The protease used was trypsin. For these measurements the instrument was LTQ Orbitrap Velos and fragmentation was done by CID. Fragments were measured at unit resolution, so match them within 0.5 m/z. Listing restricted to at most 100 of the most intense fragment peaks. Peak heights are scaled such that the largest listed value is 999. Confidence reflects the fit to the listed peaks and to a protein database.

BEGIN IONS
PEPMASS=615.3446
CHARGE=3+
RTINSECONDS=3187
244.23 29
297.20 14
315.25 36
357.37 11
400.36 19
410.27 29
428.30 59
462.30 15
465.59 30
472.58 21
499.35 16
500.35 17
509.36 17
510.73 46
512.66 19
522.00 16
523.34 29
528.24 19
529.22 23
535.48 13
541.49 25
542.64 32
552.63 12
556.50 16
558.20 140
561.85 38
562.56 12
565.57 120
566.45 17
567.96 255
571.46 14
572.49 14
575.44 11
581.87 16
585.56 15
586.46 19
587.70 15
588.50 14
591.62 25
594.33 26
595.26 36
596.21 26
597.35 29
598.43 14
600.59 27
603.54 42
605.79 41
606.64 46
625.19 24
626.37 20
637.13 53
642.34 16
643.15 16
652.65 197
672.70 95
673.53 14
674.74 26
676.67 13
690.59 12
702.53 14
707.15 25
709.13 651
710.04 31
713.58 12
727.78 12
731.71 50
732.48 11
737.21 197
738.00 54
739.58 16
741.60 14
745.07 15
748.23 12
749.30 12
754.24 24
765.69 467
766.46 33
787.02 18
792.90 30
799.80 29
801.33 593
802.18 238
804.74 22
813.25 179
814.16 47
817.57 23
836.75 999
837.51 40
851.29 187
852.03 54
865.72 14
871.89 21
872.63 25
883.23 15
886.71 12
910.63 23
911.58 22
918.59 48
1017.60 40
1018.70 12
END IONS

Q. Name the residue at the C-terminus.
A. That is lysine (K).

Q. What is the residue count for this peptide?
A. Length: 17 residues.

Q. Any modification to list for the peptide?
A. Yes. To report: oxidation on M8.

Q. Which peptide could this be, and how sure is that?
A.
1) TAAAILNM(+15.99)LSEKPEVLK 99%

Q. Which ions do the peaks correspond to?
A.
836.75 → y_15++
709.13 → y_12++
801.33 → y_14++
765.69 → y_13++
652.65 → y_11++
558.20 → y_15+++
428.30 → b_5
315.25 → b_4
523.34 → b_6-H2O
410.27 → b_5-H2O
244.23 → b_3
541.49 → b_6

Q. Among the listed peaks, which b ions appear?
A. b3, b4, b5 and b6.

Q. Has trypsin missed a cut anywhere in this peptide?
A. None present.

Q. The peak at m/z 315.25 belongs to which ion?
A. The ion b_4 gives the peak at m/z 315.25; it corresponds to the first 4 residues (TAAA), charge 1+.